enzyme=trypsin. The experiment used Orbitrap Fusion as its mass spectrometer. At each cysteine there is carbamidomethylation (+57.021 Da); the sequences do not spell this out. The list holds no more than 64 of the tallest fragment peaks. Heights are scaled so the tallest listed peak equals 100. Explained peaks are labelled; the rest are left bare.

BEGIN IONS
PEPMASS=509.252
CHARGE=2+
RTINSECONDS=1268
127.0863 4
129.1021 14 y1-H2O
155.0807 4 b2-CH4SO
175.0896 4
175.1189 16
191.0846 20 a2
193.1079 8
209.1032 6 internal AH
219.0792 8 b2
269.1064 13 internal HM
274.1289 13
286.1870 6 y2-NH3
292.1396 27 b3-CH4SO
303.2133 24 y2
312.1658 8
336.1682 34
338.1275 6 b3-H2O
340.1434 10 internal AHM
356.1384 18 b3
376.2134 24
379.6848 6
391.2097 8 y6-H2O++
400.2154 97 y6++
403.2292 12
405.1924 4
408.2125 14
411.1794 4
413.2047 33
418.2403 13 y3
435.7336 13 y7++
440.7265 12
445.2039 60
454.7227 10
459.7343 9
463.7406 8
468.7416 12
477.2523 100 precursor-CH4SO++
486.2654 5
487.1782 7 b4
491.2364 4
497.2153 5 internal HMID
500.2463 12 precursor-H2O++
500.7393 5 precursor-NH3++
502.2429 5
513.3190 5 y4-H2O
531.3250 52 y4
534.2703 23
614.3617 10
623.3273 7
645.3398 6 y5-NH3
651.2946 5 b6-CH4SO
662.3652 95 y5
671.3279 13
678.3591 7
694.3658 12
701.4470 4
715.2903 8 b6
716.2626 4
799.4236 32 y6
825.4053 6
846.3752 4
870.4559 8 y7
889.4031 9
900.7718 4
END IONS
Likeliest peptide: M[+15.9949]AHMIDRK
Assignment confidence: almost certain
PTMs: oxidation on M1 | Chemical formula: C41H72N14O12S2 | Calculated monoisotopic mass: 1016.4896 Da | Matched intensity: 60% | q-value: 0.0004 | Neutral mass: 1016.489 Da